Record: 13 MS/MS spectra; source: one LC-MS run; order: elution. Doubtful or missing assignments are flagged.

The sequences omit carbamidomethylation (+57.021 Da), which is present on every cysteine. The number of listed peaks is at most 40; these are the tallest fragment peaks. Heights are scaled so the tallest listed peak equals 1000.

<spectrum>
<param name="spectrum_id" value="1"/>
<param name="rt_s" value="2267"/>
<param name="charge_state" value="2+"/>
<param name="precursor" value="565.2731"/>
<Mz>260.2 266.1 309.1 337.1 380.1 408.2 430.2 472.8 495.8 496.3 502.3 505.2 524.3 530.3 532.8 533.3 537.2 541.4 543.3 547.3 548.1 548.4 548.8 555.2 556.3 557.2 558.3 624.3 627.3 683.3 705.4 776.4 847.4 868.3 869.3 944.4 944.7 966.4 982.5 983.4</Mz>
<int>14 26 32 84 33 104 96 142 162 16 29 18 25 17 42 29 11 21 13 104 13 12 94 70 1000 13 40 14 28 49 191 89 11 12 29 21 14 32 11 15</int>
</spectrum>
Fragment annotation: y3 +PWK = 430.2; y4 +Q = 558.3; y5 +M[+15.9949] = 705.4; y6 +A = 776.4; y8 +PA = 944.4; y8++ = 472.8; y4-NH3 = 541.4; b3-NH3 = 266.1; b4-NH3 = 337.1; b5-NH3 = 408.2; b6-NH3 = 555.2; b7-NH3 = 683.3; b9-NH3 = 966.4; prec-H2O++ = 556.3
Peptide call: QGPAAM[+15.9949]QPWK
ID confidence: 0.99
Mods: oxidation on M6
Calculated monoisotopic mass: 1128.5386 Da
Error: -6.2 ppm

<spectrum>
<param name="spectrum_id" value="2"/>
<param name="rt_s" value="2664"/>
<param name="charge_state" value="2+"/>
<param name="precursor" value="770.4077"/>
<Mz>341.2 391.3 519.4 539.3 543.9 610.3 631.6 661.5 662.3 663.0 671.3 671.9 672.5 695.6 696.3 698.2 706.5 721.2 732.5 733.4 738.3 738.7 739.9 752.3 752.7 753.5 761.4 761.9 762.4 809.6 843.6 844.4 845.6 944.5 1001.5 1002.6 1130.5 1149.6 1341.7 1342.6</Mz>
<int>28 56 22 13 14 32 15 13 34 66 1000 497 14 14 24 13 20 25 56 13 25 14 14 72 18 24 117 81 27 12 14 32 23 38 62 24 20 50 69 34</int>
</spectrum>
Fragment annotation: y3 +PFK = 391.3; y4 +K = 519.4; y6 +AA = 661.5; y7 +A = 732.5; y9 +PD = 944.5; y10 +G = 1001.5; y11 +E = 1130.5; y13 +PN = 1341.7; y13++ = 671.3; b5 = 539.3; b12 = 1149.6; prec-H2O++ = 761.4; y7 iso1 = 733.4; y10 iso1 = 1002.6; y13 iso1 = 1342.6
Peptide call: VVPNEGPDAAAKPFK
ID confidence: 0.99
Mods: none
Calculated monoisotopic mass: 1538.8093 Da
Error: -5.5 ppm

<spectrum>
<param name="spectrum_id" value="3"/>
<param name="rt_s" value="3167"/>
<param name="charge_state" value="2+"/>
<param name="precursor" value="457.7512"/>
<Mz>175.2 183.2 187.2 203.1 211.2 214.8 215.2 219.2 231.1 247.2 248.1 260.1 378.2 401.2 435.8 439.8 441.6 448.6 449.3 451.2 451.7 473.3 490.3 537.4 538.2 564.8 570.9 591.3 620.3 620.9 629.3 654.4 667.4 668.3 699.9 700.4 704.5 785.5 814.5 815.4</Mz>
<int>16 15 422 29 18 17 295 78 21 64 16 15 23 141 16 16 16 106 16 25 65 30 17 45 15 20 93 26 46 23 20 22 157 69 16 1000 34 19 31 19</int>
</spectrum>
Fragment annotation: y4 = 537.4; y5 +Y = 700.4; b2 +TI = 215.2; b3 +Y = 378.2; a2 = 187.2; prec-H2O++ = 448.6; y4 iso1 = 538.2
Peptide call: TIYYNLK
ID confidence: 0.75

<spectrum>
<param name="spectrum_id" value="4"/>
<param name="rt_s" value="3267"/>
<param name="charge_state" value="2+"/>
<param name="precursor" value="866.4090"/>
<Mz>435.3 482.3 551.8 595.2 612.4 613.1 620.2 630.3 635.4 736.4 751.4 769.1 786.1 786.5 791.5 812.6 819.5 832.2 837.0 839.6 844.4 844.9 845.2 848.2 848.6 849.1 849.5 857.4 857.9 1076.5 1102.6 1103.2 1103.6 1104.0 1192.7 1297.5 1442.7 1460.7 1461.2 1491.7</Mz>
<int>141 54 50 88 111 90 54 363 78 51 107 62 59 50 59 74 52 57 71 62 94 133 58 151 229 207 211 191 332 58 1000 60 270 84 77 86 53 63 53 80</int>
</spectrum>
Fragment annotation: y3 +YPR = 435.3; y5 +TV = 635.4; y10 = 1102.6; y10++ = 551.8; b6 = 630.3; b13 = 1297.5; b14 +Y = 1460.7; b6-H2O = 612.4; b14-H2O = 1442.7; prec-H2O++ = 857.9
Peptide call: LQDDGTPPEGSTVYPR
ID confidence: 0.90
Mods: none
Calculated monoisotopic mass: 1730.8111 Da
Error: -4.4 ppm

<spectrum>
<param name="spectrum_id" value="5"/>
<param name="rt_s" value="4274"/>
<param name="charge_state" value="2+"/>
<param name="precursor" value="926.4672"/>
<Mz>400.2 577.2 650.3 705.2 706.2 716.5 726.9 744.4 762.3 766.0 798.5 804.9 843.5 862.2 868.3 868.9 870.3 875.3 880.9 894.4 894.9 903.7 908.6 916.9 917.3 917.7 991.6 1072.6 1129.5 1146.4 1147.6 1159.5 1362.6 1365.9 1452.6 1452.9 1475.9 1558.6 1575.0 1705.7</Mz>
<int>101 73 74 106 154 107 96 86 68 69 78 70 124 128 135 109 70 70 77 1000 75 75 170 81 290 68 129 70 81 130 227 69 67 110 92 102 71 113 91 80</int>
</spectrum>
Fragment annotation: y6 = 716.5; y8 +M[+15.9949]K = 991.6; y10 +GV = 1147.6; y12 +SM = 1365.9; y13 +S = 1452.9; y13++ = 726.9; y15++ +GV = 804.9; b5 = 400.2; b8 +SSM = 705.2; b9 +G = 762.3; b14 = 1362.6; b15 +L = 1475.9; b16 +V = 1575.0; b17 +M = 1705.7; y9-H2O = 1072.6; y10-H2O = 1129.5; b9-H2O = 744.4; b10-H2O = 843.5; prec-H2O++ = 917.3
Peptide call: SGVGVSSMGVM[+15.9949]KPELVMK
ID confidence: 0.98
Mods: oxidation on M11
Calculated monoisotopic mass: 1850.9304 Da
Error: -5.7 ppm

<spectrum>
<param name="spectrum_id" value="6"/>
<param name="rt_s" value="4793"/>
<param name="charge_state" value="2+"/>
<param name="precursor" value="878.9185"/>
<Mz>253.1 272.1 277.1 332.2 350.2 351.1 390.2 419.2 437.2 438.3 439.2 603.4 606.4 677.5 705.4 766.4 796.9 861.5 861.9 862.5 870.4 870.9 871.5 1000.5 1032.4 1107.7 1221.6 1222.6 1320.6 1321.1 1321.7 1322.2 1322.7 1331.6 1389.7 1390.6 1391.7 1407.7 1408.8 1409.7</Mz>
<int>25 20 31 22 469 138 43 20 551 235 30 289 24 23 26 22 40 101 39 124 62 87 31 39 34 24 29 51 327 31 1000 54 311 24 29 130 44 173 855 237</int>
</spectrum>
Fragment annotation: y2 +SF = 253.1; y3 +P = 350.2; y4 +S = 437.2; b11 = 1221.6; b12 +V = 1320.6; b13 +S = 1407.7; y3-H2O = 332.2; y4-H2O = 419.2; b13-H2O = 1389.7; b13-NH3 = 1390.6; prec-NH3++ = 870.9; y3 iso1 = 351.1; b13-NH3 iso1 = 1391.7
Peptide call: IIAEAEVHENDVSPSF
ID confidence: 0.90
Mods: none
Calculated monoisotopic mass: 1755.8315 Da
Error: -5.2 ppm

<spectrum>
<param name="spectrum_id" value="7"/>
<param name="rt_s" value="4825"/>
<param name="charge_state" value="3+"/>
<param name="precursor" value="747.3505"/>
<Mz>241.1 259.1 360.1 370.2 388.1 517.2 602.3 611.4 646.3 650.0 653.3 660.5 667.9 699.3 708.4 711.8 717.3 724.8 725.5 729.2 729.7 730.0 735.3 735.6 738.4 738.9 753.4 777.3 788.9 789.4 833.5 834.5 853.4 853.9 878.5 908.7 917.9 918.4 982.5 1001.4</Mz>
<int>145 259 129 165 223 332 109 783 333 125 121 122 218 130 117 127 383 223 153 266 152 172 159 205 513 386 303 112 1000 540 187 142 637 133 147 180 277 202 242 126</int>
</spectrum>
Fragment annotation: y5 = 708.4; y7 +GI = 878.5; y11++ = 611.4; y12++ +I = 667.9; y13++ +N = 724.8; y14++ +G = 753.4; y15++ +A = 788.9; y16++ +E = 853.4; y17++ +E = 917.9; y18++ +E = 982.5; b6 = 735.3; b12++ = 646.3; y11-H2O++ = 602.3; b2-H2O = 259.1; b4-H2O = 517.2; b6-H2O = 717.3; b9-H2O = 1001.4
Peptide call: EFEEEAGNIGSQAGIEEFKR
ID confidence: 0.99
Mods: none
Calculated monoisotopic mass: 2239.0393 Da
Error: -4.3 ppm

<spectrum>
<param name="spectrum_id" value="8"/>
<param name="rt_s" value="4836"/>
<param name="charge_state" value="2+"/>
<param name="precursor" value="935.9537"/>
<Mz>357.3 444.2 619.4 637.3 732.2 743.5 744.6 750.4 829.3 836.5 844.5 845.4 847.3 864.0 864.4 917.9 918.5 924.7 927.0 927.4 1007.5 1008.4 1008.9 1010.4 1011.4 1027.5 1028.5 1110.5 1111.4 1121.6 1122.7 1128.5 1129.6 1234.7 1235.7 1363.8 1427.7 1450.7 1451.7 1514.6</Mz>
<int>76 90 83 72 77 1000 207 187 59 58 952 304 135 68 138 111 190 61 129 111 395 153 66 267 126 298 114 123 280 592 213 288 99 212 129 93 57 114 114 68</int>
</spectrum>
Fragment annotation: y3 +PLK = 357.3; y4 +S = 444.2; y7 +PTT = 743.5; y8 +T = 844.5; y9 +Y = 1007.5; y10 +N = 1121.6; y11 +L = 1234.7; y12 +E = 1363.8; y13 +S = 1450.7; b6 = 637.3; b7 +L = 750.4; b8 +N = 864.4; b9 +Y = 1027.5; b10 +T = 1128.5; b13 +PTT = 1427.7; b14 +S = 1514.6; b6-H2O = 619.4; b7-H2O = 732.2; b8-NH3 = 847.3; b9-NH3 = 1010.4; b10-H2O = 1110.5; b10-NH3 = 1111.4; a8 = 836.5; prec-H2O++ = 927.0; y7 iso1 = 744.6; y8 iso1 = 845.4; y9 iso1 = 1008.4; b9-NH3 iso1 = 1011.4; b9 iso1 = 1028.5; y10 iso1 = 1122.7; b10 iso1 = 1129.6; y11 iso1 = 1235.7; y13 iso1 = 1451.7
Peptide call: AGYESELNYTPTTSPLK
ID confidence: 0.99
Mods: none
Calculated monoisotopic mass: 1869.8996 Da
Error: -3.6 ppm

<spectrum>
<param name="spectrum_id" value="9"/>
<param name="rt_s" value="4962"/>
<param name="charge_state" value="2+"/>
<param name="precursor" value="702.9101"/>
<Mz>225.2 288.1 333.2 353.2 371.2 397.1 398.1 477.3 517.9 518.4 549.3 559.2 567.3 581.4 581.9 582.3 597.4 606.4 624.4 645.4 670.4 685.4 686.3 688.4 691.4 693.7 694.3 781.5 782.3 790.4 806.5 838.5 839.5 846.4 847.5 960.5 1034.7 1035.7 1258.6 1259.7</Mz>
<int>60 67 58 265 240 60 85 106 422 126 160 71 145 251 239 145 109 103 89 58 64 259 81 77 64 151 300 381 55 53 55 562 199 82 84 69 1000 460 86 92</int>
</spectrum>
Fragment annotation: y2 +IR = 288.1; y5 +PLV = 597.4; y7 +PS = 781.5; y8 +G = 838.5; y10 +PV = 1034.7; y10++ = 517.9; y11++ +Q = 581.9; b3 +ELQ = 371.2; b5 +PV = 567.3; b6 +G = 624.4; b2-H2O = 225.2; b3-H2O = 353.2; b5-H2O = 549.3; b6-H2O = 606.4; b8-H2O = 790.4; prec-H2O++ = 693.7; y7 iso1 = 782.3; y8 iso1 = 839.5; y10 iso1 = 1035.7
Peptide call: ELQPVGPSPLVIR
ID confidence: 0.99
Mods: none
Calculated monoisotopic mass: 1403.8136 Da
Error: -5.7 ppm

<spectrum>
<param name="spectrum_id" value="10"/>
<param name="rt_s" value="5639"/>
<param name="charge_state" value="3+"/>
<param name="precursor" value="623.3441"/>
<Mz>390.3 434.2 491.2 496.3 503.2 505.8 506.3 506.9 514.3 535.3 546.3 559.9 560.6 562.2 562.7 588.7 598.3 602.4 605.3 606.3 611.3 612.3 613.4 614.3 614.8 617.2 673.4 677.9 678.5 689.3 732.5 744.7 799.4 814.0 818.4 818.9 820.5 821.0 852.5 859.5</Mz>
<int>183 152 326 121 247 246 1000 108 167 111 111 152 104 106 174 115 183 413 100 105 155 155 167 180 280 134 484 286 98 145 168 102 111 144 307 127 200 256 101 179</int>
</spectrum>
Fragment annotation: y4 = 390.3; y5 +I = 503.2; y6 +V = 602.4; y7 +A = 673.4; y9 +DA = 859.5; y16++ = 814.0; b9++ = 505.8; b11++ +DA = 598.3
Peptide call: LQELHLFGADAAVITAAK
ID confidence: 0.90
Mods: none
Calculated monoisotopic mass: 1867.0203 Da
Error: -5.3 ppm

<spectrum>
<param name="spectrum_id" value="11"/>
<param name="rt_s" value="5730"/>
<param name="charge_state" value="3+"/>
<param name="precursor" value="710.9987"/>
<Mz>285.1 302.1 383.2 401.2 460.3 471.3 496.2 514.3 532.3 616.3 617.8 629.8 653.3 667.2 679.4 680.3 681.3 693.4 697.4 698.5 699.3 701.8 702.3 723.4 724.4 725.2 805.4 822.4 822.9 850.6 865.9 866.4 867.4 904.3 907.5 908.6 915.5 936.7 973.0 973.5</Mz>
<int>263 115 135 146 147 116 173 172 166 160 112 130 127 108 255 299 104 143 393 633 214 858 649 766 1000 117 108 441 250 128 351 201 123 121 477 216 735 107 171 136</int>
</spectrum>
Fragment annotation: y16++ = 822.4; y17++ +S = 865.9; y18++ +V = 915.5; y19++ +D = 973.0; b2 +WD = 302.1; b3 +V = 401.2; b3-H2O = 383.2
Peptide call: WDVSPDAIGEGGFGSVHLCK
ID confidence: 0.90
Mods: only the fixed ones
Calculated monoisotopic mass: 2129.9840 Da
Error: -4.6 ppm

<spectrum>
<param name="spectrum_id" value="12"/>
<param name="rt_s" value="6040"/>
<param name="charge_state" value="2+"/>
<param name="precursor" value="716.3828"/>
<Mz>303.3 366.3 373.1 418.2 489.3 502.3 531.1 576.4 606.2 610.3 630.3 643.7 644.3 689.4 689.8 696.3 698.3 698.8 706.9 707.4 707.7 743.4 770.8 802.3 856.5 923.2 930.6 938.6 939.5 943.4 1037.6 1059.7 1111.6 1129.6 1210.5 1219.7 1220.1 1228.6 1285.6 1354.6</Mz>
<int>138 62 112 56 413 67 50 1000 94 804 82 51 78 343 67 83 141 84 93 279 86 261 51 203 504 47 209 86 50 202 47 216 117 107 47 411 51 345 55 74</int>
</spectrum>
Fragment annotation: y3 +VGK = 303.3; y4 +W = 489.3; y5 +S = 576.4; y6 +I = 689.4; y7 +L = 802.3; y8 +Q = 930.6; y9 +E = 1059.7; y10 +C = 1219.7; y10++ = 610.3; b3 +LVC = 373.1; b4 +E = 502.3; b5 +Q = 630.3; b6 +L = 743.4; b7 +I = 856.5; b8 +S = 943.4; b9 +W = 1129.6; b10 +V = 1228.6; b11 +G = 1285.6; b9-H2O = 1111.6; b10-H2O = 1210.5; prec-H2O++ = 707.4
Peptide call: LVCEQLISWVGK
ID confidence: 0.99
Mods: only the fixed ones
Calculated monoisotopic mass: 1430.7592 Da
Error: -5.7 ppm

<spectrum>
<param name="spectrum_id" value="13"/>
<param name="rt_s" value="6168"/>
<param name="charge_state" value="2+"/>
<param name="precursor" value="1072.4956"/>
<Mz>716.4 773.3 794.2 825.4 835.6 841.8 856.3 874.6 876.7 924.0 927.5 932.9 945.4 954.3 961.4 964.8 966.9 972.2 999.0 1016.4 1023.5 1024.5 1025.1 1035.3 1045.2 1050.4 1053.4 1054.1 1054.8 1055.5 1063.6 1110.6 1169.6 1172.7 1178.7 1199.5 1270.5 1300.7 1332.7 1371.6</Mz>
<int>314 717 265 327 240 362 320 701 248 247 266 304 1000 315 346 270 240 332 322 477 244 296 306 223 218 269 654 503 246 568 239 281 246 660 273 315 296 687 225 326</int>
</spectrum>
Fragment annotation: y7 = 716.4; y8 +G = 773.3; y9 +T = 874.6; y10 +A = 945.4; y11 +A = 1016.4; y13 +VG = 1172.7; y15 +GA = 1300.7; b9 = 972.2; b12 +VGA = 1199.5; b13 +A = 1270.5; b14 +T = 1371.6; y10-H2O = 927.5; b9-H2O = 954.3; b10-H2O = 1053.4; prec-H2O++ = 1063.6
Peptide call: GFFETFDGAVGAATGPENATGK
ID confidence: 0.90
Mods: none
Calculated monoisotopic mass: 2142.9858 Da
Error: -4.3 ppm

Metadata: Sample source (organism): Prymnesium parvum. Sample conditions: strain: 12B1; material: lyophilized cell pellet; extract: tryptic peptides (urea/SDS lysate). Enzymatic digestion was performed using trypsin. Data were collected with CID fragmentation on Orbitrap Fusion. The fragment scans are low resolution (about ±0.5 m/z).